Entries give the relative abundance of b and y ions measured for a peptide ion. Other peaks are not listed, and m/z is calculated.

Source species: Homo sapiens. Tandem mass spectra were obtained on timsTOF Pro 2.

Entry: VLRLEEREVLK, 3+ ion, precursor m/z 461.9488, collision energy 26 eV
-----
513.291  99 = b(8)++
562.825  75 = b(9)++
611.388  62 = b(5)
619.367  92 = b(10)++
642.885  91 = y(10)++
740.430  100 = b(6)
-----

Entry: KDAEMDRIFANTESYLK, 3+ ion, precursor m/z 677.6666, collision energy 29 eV
-----
244.129  73 = b(2)
510.292  39 = y(4)
553.769  83 = b(9)++
593.311  92 = y(10)++
671.362  56 = y(11)++
690.276  43 = b(6)
740.383  47 = y(6)
804.870  47 = b(14)++
858.917  100 = y(14)++
894.435  45 = y(15)++
925.463  39 = y(8)
951.949  39 = y(16)++
-----

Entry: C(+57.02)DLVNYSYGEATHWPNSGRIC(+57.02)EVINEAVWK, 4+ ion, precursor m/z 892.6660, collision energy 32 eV
-----
276.065  93 = b(2)
333.192  19 = y(2)
389.149  33 = b(3)
488.217  91 = b(4)
544.293  8 = y(9)++
602.260  27 = b(5)
746.383  58 = y(6)
765.324  100 = b(6)
852.356  51 = b(7)
-----

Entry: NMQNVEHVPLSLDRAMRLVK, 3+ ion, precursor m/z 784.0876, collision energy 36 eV
-----
374.149  41 = b(3)
437.276  13 = y(7)++
488.192  100 = b(4)
587.261  57 = b(5)
699.916  68 = y(12)++
716.303  17 = b(6)
717.444  30 = y(6)
749.450  91 = y(13)++
817.980  9 = y(14)++
853.362  27 = b(7)
882.501  72 = y(15)++
952.431  40 = b(8)
989.057  72 = y(17)++
1053.041  88 = b(18)++
1053.086  49 = y(18)++
1118.606  48 = y(19)++
-----

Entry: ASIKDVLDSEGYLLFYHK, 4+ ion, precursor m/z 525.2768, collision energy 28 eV
-----
284.172  81 = y(2)
400.255  65 = b(4)
447.235  59 = y(3)
515.282  71 = b(5)
594.303  76 = y(4)
614.351  71 = b(6)
628.819  100 = y(10)++
686.333  57 = y(11)++
707.388  52 = y(5)
727.435  70 = b(7)
792.409  58 = y(13)++
820.472  49 = y(6)
842.462  44 = b(8)
913.970  47 = y(15)++
1040.556  44 = y(8)
1115.558  29 = b(11)
1169.599  39 = y(9)
1256.631  47 = y(10)
1371.658  6 = y(11)
-----

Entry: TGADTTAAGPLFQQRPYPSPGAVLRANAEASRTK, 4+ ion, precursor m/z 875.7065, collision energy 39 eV
-----
345.140  64 = b(4)
446.188  40 = b(5)
547.236  38 = b(6)
618.273  59 = b(7)
689.310  6 = b(8)
770.931  56 = y(15)++
876.453  100 = y(8)
947.490  37 = y(9)
993.032  57 = y(19)++
-----

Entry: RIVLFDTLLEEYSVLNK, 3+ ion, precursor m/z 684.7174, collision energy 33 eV
-----
261.156  56 = y(2)
374.240  21 = y(3)
423.248  91 = b(7)++
473.308  52 = y(4)
479.790  100 = b(8)++
482.345  32 = b(4)
560.340  58 = y(5)
600.853  8 = b(10)++
629.413  26 = b(5)
712.369  44 = y(12)++
723.404  31 = y(6)
744.440  44 = b(6)
845.488  40 = b(7)
852.446  24 = y(7)
958.572  47 = b(8)
981.489  33 = y(8)
1071.656  31 = b(9)
1094.573  30 = y(9)
1329.741  33 = b(11)
-----

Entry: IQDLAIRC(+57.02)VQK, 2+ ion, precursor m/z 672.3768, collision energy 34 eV
-----
242.150  100 = b(2)
357.177  42 = b(3)
470.261  27 = b(4)
690.372  27 = y(5)
803.456  39 = y(6)
810.483  22 = b(7)
874.493  32 = y(7)
970.514  10 = b(8)
987.577  39 = y(8)
1069.582  36 = b(9)
1102.604  80 = y(9)
1197.641  18 = b(10)
1230.662  42 = y(10)
-----

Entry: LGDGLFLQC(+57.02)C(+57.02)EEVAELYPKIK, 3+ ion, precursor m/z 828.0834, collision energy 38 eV
-----
260.197  24 = y(2)
286.140  41 = b(3)
343.161  61 = b(4)
388.292  28 = y(3)
445.771  55 = y(7)++
456.245  61 = b(5)
481.289  26 = y(8)++
485.345  45 = y(4)
530.824  46 = y(9)++
595.345  38 = y(10)++
603.314  52 = b(6)
648.408  98 = y(5)
659.866  4 = y(11)++
716.398  19 = b(7)
761.492  45 = y(6)
819.897  36 = y(13)++
844.456  57 = b(8)
883.926  57 = y(14)++
890.535  94 = y(7)
940.468  100 = y(15)++
961.572  84 = y(8)
1004.487  24 = b(9)
1014.002  100 = y(16)++
1060.640  12 = y(9)
1070.545  36 = y(17)++
1099.055  35 = y(18)++
1156.569  33 = y(19)++
1164.518  17 = b(10)
1168.569  41 = b(20)++
1185.079  21 = y(20)++
1189.683  30 = y(10)
1293.560  19 = b(11)
1318.725  16 = y(11)
1422.603  4 = b(12)
1521.671  15 = b(13)
1592.708  12 = b(14)
-----